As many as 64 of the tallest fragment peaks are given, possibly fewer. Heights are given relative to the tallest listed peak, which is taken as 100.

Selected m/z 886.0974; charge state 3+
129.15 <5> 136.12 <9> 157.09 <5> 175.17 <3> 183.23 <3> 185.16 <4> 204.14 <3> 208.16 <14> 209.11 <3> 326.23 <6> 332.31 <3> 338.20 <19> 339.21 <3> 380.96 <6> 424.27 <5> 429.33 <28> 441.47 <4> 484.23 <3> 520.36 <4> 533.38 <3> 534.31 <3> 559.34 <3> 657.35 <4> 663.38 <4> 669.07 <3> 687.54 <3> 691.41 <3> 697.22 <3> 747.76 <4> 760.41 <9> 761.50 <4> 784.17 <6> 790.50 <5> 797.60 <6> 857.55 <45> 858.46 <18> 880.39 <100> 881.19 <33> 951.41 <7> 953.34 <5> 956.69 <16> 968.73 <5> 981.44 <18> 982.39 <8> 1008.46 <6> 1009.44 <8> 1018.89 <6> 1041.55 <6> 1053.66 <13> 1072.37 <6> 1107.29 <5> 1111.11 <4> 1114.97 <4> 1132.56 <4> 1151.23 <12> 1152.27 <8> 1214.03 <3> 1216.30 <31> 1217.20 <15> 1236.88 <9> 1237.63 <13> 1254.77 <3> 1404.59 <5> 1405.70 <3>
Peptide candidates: {"QPPLDYRQPPGGDYSQPPPLDYR": "very likely"}
Modifications: none | Mass error: -0.5 ppm | Order taken from the database: Q1-P2, P3-L4, Y6-Y14, S15-Q16, P19-D21
Labelled peaks: 136.12 imm(Y) | 157.09 y1-H2O | 175.17 y1 | 208.16 b2-H2O | 332.31 y5++ | 338.20 y2 | 380.96 y6++ | 429.33 y7++ | 533.38 b5-H2O | 534.31 b5-NH3 | 663.38 y5 | 760.41 y6 | 761.50 y6 isotope | 857.55 y7 | 858.46 y7 isotope | 880.39 precursor-H2O+++ | 981.44 b8-NH3 | 982.39 b8-NH3 isotope | 1053.66 y18++ | 1072.37 y9 | 1111.11 y19++ | 1151.23 b21-H2O++ | 1216.30 y21++

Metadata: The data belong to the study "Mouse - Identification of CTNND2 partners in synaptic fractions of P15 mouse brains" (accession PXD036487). Species: Mus musculus. Protease for the digest: trypsin. The measurements used Orbitrap Fusion as the mass spectrometer and HCD for fragmentation. Fragments were measured at unit resolution, so match them within 0.5 m/z.